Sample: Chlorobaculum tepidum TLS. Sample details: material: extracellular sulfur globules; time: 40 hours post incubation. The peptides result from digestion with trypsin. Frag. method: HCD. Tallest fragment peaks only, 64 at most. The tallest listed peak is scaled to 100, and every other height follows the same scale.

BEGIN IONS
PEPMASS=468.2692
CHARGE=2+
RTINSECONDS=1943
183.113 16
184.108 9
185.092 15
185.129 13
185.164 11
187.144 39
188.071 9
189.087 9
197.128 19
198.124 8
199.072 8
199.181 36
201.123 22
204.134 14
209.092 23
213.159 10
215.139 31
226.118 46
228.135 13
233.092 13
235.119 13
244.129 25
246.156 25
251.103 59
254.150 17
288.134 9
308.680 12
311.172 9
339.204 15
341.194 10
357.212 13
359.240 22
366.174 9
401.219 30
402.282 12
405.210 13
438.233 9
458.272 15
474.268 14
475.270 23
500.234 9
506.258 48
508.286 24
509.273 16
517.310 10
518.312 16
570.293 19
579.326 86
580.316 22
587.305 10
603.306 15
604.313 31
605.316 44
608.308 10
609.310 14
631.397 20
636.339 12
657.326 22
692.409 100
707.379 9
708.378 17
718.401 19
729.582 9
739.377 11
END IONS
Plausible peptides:
1. DKLAFVSR [90%]
Mass error: +0.2 ppm; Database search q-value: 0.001; Species: Chlorobaculum tepidum
Explained peaks: b2-H2O at 226.118; b2 at 244.129; b3-H2O at 339.204; b3 at 357.212; int. AFVS at 405.210; y4 at 508.286; y5 at 579.326; y6 at 692.409